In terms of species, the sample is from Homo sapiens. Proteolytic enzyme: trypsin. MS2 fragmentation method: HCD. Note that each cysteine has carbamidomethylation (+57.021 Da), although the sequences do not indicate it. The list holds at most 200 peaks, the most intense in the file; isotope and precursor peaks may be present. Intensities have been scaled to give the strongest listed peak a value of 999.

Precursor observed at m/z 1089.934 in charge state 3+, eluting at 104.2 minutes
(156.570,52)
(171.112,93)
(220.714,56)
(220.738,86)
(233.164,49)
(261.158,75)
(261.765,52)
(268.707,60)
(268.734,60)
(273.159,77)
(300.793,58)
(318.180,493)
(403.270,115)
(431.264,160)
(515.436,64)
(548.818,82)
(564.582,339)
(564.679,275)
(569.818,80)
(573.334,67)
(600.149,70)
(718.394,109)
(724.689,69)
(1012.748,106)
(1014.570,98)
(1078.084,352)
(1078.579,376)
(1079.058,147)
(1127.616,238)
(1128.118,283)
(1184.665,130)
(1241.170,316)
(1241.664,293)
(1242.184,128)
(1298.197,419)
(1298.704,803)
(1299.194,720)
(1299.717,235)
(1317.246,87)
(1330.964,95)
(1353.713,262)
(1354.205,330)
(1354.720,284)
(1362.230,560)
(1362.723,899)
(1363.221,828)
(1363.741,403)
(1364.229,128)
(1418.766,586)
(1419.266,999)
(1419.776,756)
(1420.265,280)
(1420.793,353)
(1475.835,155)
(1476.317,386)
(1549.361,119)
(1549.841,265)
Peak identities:
- 569.818: y10++
- 718.394: y13++ +PSL
- 1549.841: y14 +N
- 1078.084: y19++
- 1127.616: y20++ +V
- 1241.170: y22++ +NL
- 1298.197: y23++ +N
- 1362.230: y24++ +Q
- 1418.766: y25++ +L
- 171.112: b2 +AV
- 318.180: b3 +F
- 431.264: b4 +L
- 1353.713: y24-NH3++
- 403.270: a4
- 233.164: int. FL-CO
- 261.158: int. FL
- 1078.579: y19++ 13C
- 1128.118: y20++ 13C
- 1241.664: y22++ 13C
- 1298.704: y23++ 13C
- 1299.194: y23++ 13C2
- 1354.205: y24-NH3++ 13C
- 1362.723: y24++ 13C
- 1363.221: y24++ 13C2
- 1419.266: y25++ 13C
- 1419.776: y25++ 13C2
Matches:
1. AVFLLQNNLVELYSLNPSLPTPQPVRTSR at M+1 - 0.90
Modified residues: none | Elemental formula: C148H240N40O43 | Bond coverage: 11 of 28 | Source protein: WD repeat-containing protein 3 (WDR3, Q9UNX4) | Location: 380-408 | Measured neutral mass: 3266.780 Da (M+1 peak) | Residues whose order the peaks leave open: A1-V2, N8-L9, E11-L15, P17-L19, P20-R29